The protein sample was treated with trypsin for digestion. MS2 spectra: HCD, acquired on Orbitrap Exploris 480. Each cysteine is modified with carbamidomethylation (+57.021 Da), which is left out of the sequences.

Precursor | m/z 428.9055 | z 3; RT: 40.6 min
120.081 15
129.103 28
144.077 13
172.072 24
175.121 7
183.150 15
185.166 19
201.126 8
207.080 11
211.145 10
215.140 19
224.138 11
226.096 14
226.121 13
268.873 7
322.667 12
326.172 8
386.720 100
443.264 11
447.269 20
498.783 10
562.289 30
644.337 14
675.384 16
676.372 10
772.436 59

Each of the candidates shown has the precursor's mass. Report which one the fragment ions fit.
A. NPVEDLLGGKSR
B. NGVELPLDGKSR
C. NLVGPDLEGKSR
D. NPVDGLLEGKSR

B, NGVELPLDGKSR. Matched b and y ions stand at 3 for A, 9 for B, 3 for C and 3 for D.

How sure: high, 99%
Annotated peaks: a2 (144.077), b2 (172.072), y1 (175.121), internal-LP-CO (183.150), internal-LP (211.145), y4^2 (224.138), internal-PLD (326.172), y7^2 (386.720), y8^2 (443.264), y4 (447.269), y9-H2O^2 (498.783), y5 (562.289), y6 (675.384), y7 (772.436)